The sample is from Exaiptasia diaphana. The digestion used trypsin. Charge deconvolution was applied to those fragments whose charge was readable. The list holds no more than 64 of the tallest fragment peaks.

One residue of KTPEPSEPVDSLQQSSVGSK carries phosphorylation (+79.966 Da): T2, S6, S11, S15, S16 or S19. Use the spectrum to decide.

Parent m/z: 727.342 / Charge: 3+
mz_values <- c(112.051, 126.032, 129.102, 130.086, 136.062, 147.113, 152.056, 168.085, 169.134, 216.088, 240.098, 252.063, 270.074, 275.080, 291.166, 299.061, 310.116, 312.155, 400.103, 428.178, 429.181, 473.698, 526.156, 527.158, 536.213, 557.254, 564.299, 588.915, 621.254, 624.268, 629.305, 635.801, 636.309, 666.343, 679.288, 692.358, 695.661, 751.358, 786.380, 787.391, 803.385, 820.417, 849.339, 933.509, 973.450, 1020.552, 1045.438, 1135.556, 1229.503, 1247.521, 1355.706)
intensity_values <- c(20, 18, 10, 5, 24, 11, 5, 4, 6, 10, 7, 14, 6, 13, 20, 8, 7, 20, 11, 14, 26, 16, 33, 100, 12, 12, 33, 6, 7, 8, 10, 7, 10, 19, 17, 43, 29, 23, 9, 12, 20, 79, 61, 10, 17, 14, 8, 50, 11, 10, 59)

What is seen for b2 at 310.116 and b4 at 536.213 fits T2 and does not fit S6. y13^2 at 666.343, b7 at 849.339 and y11 at 1135.556 will fit T2 but will not fit S11. Putting the modification on T2 matches y8 at 820.417, b7 at 849.339 and y11 at 1135.556; putting it on S15 does not. Site assignment: T2 (KT(ph)PEPSEPVDSLQQSSVGSK).

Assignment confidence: 0.98
Fragment assignments:
m/z 129.10: y1-H2O
m/z 130.09: y1-NH3
m/z 147.11: y1
m/z 291.17: y3
m/z 310.12: b2
m/z 312.16: internal PVD
m/z 473.70: b8^2
m/z 536.21: b4
m/z 564.30: y6
m/z 624.27: b11^2
m/z 666.34: y13^2
m/z 692.36: y7
m/z 751.36: b7-H3PO4
m/z 803.39: y8-NH3
m/z 820.42: y8
m/z 849.34: b7
m/z 933.51: y9
m/z 1135.56: y11
m/z 1229.50: b11-H2O
m/z 1247.52: b11